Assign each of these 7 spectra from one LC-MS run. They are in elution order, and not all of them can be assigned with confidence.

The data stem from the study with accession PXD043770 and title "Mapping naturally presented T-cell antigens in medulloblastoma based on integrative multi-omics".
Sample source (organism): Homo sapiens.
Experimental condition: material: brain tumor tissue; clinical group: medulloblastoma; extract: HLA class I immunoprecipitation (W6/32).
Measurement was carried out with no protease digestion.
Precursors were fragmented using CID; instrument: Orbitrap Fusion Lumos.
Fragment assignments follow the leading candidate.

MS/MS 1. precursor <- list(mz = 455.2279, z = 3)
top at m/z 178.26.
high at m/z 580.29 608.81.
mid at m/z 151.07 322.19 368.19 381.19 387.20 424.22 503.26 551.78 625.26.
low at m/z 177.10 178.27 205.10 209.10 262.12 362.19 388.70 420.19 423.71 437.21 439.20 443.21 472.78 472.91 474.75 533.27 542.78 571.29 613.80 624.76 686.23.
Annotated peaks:
ion	m/z
y5	533.27
y7 2+ +SR	388.70
y8 2+ +A	424.22
y9 2+ +T	474.75
y10 2+ +G	503.26
y11 2+ +P	551.78
y11 3+	368.19
y12 2+ +G	580.29
y12 3+	387.20
y13 2+ +G	608.81
b2 +FG	205.10
b3 +G	262.12
y11-H2O 2+	542.78
y12-H2O 2+	571.29
a2	177.10
Peptide candidates:
* FGGPGTASRPSSSR - firm, 99%
Cleavages seen: 8 of 13
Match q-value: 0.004
Protein: Vimentin (VIM, P08670)

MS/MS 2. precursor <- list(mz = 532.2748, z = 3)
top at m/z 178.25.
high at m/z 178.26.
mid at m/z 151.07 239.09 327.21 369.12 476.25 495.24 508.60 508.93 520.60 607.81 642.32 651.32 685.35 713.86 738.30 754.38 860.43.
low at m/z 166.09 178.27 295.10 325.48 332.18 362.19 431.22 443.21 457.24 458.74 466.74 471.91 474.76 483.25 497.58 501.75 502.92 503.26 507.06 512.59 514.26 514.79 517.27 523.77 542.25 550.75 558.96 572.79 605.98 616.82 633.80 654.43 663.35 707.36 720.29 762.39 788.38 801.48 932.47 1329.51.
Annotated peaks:
ion	m/z
y1 +F	166.09
y6	663.35
y6 2+	332.18
y11 2+	616.82
y12 2+ +H	685.35
y12 3+	457.24
y13 2+ +G	713.86
y13 3+	476.25
y14 2+ +P	762.39
y14 3+	508.60
b9	932.47
b9 2+	466.74
b12 2+ +PNA	607.81
b13 2+ +S	651.32
y8-H2O	860.43
b13-H2O 2+	642.32
y14 3+ iso1	508.93
Peptide candidates:
* APGHRPTTNPNASKF - firm, 99%
Cleavages seen: 8 of 14
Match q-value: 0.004
Protein: Cysteine and glycine-rich protein 1 (CSRP1, P21291)

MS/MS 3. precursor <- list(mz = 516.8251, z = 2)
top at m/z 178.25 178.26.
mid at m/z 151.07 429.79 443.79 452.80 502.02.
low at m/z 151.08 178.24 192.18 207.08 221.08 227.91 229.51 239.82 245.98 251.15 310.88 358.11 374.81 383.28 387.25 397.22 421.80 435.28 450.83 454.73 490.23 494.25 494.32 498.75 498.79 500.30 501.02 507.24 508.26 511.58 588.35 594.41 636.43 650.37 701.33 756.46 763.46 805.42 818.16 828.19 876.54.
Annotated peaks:
ion	m/z
y3 +HLQ	397.22
y5 +PR	650.37
y6 +I	763.46
y7 +I	876.54
b3 +RII	383.28
b5 +PR	636.43
b6 2+ +H	387.25
b7 2+ +L	443.79
b6-NH3	756.46
b7-NH3 2+	435.28
Peptide candidates:
* RIIPRHLQ - good, 90%
Cleavages seen: 6 of 7
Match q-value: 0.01

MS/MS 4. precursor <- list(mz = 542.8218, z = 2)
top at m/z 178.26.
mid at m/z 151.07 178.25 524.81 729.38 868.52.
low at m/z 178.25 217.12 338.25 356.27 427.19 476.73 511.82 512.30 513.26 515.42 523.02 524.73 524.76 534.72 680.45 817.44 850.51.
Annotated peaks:
ion	m/z
y2 +PT	217.12
y7	729.38
b3 +KKV	356.27
b6 +PQV	680.45
b8 +ST	868.52
b3-H2O	338.25
b8-H2O	850.51
Peptide candidates:
* KKVPQVSTPT - good, 85%
* anything else - speculative, 15%
Cleavages seen: 3 of 9
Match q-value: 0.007
Protein: Albumin (ALB, P02768)

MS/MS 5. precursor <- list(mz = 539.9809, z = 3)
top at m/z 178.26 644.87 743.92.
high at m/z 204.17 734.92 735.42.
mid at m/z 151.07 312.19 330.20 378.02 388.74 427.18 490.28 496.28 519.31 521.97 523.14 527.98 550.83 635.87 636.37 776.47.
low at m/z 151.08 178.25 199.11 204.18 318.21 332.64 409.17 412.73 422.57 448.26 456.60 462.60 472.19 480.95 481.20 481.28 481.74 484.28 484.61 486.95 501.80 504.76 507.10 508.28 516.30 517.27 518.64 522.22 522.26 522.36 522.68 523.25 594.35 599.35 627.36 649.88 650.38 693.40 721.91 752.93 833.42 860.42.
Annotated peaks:
ion	m/z
y3 +PTL	330.20
y12 2+	649.88
b6	776.47
b6 2+	388.74
b9 2+ +PQV	550.83
b10 2+ +S	594.35
b11 2+ +T	644.87
b12 2+ +P	693.40
b13 2+ +T	743.92
y3-H2O	312.19
b11-H2O 2+	635.87
b13-H2O 2+	734.92
int(TP)	199.11
b11-H2O 2+ iso1	636.37
y12 2+ iso1	650.38
b13-H2O 2+ iso1	735.42
Peptide candidates:
* RYTKKVPQVSTPTL - good, 95%
Cleavages seen: 7 of 13
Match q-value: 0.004
Protein: Albumin (ALB, P02768)

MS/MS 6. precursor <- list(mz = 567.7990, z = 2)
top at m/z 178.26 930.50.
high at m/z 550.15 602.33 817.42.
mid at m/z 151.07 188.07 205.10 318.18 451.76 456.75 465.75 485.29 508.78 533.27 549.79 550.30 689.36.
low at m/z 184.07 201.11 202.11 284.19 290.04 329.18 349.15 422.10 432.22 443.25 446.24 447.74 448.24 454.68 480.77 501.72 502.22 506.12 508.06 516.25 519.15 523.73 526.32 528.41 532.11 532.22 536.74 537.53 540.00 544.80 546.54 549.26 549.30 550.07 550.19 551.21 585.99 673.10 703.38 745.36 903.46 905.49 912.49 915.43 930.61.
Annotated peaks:
ion	m/z
y1 +W	205.10
y2 +L	318.18
y3 +Q	446.24
y4 +S	533.27
y6 +GI	703.38
y8 2+ +TR	480.77
b4	432.22
b6 +GI	602.33
b7 +S	689.36
b8 +Q	817.42
b9 +L	930.50
b9 2+	465.75
y4-NH3	516.25
b9-H2O	912.49
b9-H2O 2+	456.75
int(ISQ)	329.18
Peptide candidates:
* SSTRGISQLW - firm, 98%
Cleavages seen: 6 of 9
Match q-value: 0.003

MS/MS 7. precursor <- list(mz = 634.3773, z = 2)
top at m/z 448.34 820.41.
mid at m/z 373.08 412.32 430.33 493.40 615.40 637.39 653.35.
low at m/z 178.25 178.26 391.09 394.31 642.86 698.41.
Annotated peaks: no ion series assigned
Peptide candidates: none found